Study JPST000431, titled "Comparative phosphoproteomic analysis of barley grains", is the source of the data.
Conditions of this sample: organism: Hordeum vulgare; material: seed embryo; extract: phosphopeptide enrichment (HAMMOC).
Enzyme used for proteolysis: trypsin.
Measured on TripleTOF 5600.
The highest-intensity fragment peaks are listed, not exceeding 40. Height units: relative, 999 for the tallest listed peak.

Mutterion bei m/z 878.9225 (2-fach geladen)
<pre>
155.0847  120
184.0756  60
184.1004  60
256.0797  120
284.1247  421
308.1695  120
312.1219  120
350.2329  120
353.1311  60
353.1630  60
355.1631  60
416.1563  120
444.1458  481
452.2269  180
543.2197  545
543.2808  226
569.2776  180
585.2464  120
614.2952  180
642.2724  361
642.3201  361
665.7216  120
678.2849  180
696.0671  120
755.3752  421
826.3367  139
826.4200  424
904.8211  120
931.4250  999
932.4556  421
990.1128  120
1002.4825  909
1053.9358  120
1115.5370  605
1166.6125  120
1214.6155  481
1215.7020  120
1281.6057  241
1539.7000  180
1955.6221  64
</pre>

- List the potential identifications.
  PGEC[+57.0215]VVIAPGVSDEEAK (confident)

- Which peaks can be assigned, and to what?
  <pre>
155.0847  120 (?)
184.0756  60 (?)
184.1004  60 (?)
256.0797  120 (?)
284.1247  421 (b3)
308.1695  120 (?)
312.1219  120 (?)
350.2329  120 (?)
353.1311  60 (?)
353.1630  60 (?)
355.1631  60 (?)
416.1563  120 (a4)
444.1458  481 (b4)
452.2269  180 (?)
543.2197  545 (b5)
543.2808  226 (?)
569.2776  180 (?)
585.2464  120 (internal PGVSDE)
614.2952  180 (?)
642.2724  361 (?)
642.3201  361 (?)
665.7216  120 (?)
678.2849  180 (y6)
696.0671  120 (?)
755.3752  421 (b7)
826.3367  139 (?)
826.4200  424 (b8)
904.8211  120 (?)
931.4250  999 (y9)
932.4556  421 (?)
990.1128  120 (?)
1002.4825  909 (y10)
1053.9358  120 (?)
1115.5370  605 (y11)
1166.6125  120 (?)
1214.6155  481 (y12)
1215.7020  120 (?)
1281.6057  241 (b13)
1539.7000  180 (b15)
1955.6221  64 (?)
</pre>

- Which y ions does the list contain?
  y6, y9, y10, y11 and y12.